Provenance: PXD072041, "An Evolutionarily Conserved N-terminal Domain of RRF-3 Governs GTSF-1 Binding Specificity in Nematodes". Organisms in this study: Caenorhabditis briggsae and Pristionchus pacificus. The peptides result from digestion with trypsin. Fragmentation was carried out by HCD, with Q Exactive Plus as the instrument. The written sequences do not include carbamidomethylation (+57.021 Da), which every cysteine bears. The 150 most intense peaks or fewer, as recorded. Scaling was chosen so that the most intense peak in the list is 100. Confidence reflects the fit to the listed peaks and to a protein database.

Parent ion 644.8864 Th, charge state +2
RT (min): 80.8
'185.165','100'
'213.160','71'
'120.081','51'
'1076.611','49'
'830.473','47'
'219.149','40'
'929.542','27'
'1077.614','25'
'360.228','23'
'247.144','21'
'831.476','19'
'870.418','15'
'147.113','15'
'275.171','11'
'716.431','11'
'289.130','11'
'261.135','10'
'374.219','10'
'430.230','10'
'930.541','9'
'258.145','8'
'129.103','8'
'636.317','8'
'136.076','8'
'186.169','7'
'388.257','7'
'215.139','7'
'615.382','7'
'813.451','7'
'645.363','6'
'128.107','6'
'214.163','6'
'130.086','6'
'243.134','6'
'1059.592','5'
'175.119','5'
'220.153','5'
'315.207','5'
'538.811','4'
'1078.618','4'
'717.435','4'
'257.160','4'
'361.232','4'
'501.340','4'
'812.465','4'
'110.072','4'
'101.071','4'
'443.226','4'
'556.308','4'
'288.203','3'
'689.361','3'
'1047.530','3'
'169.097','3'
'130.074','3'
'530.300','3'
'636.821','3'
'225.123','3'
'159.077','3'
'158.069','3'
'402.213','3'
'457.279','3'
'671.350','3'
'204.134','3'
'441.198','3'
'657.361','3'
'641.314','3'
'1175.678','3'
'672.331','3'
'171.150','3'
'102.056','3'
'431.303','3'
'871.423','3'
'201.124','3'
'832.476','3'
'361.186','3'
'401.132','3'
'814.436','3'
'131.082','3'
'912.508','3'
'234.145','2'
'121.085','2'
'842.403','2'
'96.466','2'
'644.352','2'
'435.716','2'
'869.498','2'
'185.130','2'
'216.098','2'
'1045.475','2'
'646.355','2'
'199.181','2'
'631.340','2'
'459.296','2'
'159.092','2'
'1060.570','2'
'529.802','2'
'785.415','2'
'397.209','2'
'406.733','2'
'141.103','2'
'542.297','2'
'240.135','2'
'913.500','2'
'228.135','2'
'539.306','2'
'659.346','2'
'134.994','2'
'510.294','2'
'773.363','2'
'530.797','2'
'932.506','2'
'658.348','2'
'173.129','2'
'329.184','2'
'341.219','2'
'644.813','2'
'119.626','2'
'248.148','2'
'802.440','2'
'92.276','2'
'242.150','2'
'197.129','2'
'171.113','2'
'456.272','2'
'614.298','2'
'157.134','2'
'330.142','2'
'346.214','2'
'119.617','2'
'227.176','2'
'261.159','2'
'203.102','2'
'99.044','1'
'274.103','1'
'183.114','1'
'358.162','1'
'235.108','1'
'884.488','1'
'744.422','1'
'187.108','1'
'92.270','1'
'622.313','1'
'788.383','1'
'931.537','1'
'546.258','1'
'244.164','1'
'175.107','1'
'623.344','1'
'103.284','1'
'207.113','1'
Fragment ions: y1 +K = 147.11; y2 +Q = 275.17; y3 +I = 388.26; y4 +L = 501.34; y5 +N = 615.38; y6 +T = 716.43; y7 +N = 830.47; y8 +V = 929.54; y9 +F = 1076.61; y9²⁺ = 538.81; y10 +V = 1175.68; b2 +LV = 213.16; b3 +F = 360.23; b4 +V = 459.30; y1-H2O = 129.10; y1-NH3 = 130.09; y2-H2O = 257.16; y2-NH3 = 258.15; y7-H2O = 812.47; y7-NH3 = 813.45; y7-H2O²⁺ = 406.73; y8-NH3 = 912.51; y8-H2O²⁺ = 456.27; y9-NH3 = 1059.59; y9-H2O²⁺ = 529.80; y9-NH3²⁺ = 530.30; b5-NH3 = 556.31; b6-NH3 = 657.36; b8-NH3 = 884.49; a2 = 185.17; a4 = 431.30; internal-LI-CO = 199.18; internal-NT = 216.10; internal-VF-CO = 219.15; internal-LI = 227.18; internal-NL = 228.14; internal-IQ = 242.15; internal-VF = 247.14; internal-TNL = 329.18; internal-NTN = 330.14; internal-NLI = 341.22; internal-VFV = 346.21; internal-FVN = 361.19; internal-NTNL = 443.23; Q immonium = 101.07; F immonium = 120.08; F immonium isotope = 121.09; a2 isotope = 186.17; b2 isotope = 214.16; internal-VF-CO isotope = 220.15; internal-VF isotope = 248.15; b3 isotope = 361.23; y9-NH3²⁺ isotope = 530.80; y6 isotope = 717.44; y7 isotope = 831.48; y7 2nd isotope = 832.48; y8 isotope = 930.54; y8 2nd isotope = 931.54; y9 isotope = 1077.61; y9 2nd isotope = 1078.62
Putative peptide: LVFVNTNLIQK (99%)
Share of listed intensity explained: 71%; Bond coverage: 10 of 10; Species: Pristionchus pacificus; Precursor neutral mass: 1287.758 Da